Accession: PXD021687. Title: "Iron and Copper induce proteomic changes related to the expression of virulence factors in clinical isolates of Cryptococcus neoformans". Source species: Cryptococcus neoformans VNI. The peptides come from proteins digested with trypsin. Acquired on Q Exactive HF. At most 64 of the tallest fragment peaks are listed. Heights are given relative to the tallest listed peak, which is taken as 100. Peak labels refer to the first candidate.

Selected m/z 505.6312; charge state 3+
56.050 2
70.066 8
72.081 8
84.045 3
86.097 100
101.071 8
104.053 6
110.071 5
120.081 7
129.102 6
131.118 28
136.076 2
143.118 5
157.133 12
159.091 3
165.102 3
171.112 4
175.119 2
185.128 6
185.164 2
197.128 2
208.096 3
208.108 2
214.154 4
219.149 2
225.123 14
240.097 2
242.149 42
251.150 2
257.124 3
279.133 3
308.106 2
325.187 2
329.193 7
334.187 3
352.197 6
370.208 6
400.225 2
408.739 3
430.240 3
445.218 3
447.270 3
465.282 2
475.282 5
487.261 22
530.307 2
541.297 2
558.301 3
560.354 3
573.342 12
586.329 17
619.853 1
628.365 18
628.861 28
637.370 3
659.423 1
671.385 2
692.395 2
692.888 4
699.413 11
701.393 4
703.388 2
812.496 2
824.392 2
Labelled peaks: imm. P at 70.066, imm. V at 72.081, imm. Q-NH3 at 84.045, imm. L/I at 86.097, imm. Q at 101.071, imm. H at 110.071, y3++ at 165.102, y1 at 175.119, internal PV at 197.128, a2 at 214.154, b2-NH3 at 225.123, b2 at 242.149, internal HI at 251.150, internal QQ at 257.124, internal QPV at 325.187, y3 at 329.193, internal PVH at 334.187, b6++ at 352.197, b3 at 370.208, b7-NH3++ at 400.225, b7++ at 408.739, y4 at 430.240, internal PVHI at 447.270, b8++ at 465.282, y9++ at 475.282, y5 at 487.261, internal PVHIL at 560.354, y11++ at 573.342, y6 at 586.329, y12-H2O++ at 628.365, y12-NH3++ at 628.861, y12++ at 637.370, internal PVHILV at 659.423, y13-H2O++ at 692.395, y13-NH3++ at 692.888, y7 at 699.413, y13++ at 701.393, b6 at 703.388, y8 at 812.496
Potential peptides:
1. LQQPVHILVGTPGR (confidence 0.99)
Elemental formula: C68H115N21O18
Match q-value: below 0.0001
Taxon: Cryptococcus neoformans
Neutral mass: 1513.872 Da
Order not fixed by the main ion series: P4-V5, P12-G13